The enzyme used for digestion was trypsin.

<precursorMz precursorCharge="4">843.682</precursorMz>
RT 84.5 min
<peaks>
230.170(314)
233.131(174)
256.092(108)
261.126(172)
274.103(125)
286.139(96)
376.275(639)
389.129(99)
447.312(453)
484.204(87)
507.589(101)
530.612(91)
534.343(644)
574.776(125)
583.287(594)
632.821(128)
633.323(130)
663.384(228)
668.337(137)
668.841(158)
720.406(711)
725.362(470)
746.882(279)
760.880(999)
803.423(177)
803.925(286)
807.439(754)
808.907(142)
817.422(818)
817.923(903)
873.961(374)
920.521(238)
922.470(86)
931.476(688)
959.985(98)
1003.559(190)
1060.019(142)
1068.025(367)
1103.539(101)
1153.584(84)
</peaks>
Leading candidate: NPRPTRAEAGDVANAILDGTDAVM(+15.99)LSGESAK(+229.16)
Match probability: 50%
Could also be: NPRPTRAEAGDVANAIIDGTDAVM(+15.99)LSGESAK(+229.16), 50%
These differ only by I and L, which have the same mass.
Measured neutral mass: 3370.699 Da
Peaks accounted for (best match): 230.170 is intact tag, 233.131 is b4^2, 256.092 is int. DGT-H2O, 261.126 is int. M(+15.99)L, 274.103 is int. DGT, 286.139 is int. DVA, 376.275 is y1, 389.129 is int. DGTD, 447.312 is y2, 507.589 is b15^3, 534.343 is y3, 574.776 is b11-NH3^2, 583.287 is b11^2, 632.821 is b12^2, 633.323 is b12^2 13C, 663.384 is y4, 668.337 is b13^2, 668.841 is b13^2 13C, 720.406 is y5, 725.362 is b14^2, 746.882 is y13-H2O^2, 760.880 is b15^2, 807.439 is y6, 808.907 is b16-NH3^2, 817.422 is b16^2, 817.923 is b16^2 13C, 873.961 is b17^2, 920.521 is y7, 931.476 is b18^2, 959.985 is b19^2, 1003.559 is y8-CH4SO, 1068.025 is b21^2, 1103.539 is b22^2